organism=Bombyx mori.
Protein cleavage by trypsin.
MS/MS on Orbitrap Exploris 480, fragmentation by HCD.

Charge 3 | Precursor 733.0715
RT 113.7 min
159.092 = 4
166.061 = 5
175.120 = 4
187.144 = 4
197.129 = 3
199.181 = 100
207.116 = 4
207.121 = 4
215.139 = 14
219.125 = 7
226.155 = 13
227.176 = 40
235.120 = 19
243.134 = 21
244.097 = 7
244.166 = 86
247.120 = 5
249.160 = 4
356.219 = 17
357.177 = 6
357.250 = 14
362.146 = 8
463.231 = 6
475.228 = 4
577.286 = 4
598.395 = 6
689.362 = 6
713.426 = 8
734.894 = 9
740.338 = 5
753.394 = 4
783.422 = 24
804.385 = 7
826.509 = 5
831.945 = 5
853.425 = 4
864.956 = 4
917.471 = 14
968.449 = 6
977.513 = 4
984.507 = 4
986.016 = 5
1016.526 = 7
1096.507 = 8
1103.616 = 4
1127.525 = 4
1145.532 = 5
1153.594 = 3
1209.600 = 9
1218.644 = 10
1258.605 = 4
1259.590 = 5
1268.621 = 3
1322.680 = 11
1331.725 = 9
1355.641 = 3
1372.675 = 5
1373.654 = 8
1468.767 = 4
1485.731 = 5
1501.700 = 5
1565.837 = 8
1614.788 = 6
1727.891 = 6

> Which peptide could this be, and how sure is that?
{"LLELYPHLDNYIDQILPK": "almost certain"}

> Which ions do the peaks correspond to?
244.166 y2
357.250 y3
598.395 y5
713.426 y6
826.509 y7
1103.616 y9
1218.644 y10
1331.725 y11
1468.767 y12
734.894 y12(2+)
1565.837 y13
783.422 y13(2+)
864.956 y14(2+)
986.016 y16(2+)
227.176 b2
356.219 b3
1727.891 b14
977.513 b16(2+)
226.155 y2-18
199.181 a2
215.139 int LE-28
235.120 int PH
243.134 int LE
357.177 int IDQ
463.231 int PHLD
740.338 int PHLDNY

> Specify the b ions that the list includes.
b2, b3, b14 and b16.

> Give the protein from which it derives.
PUA domain-containing protein (A0A8R1WJB0), residues 29 to 46.

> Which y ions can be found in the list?
y2, y3, y5, y6, y7, y9, y10, y11, y12, y13, y14 and y16.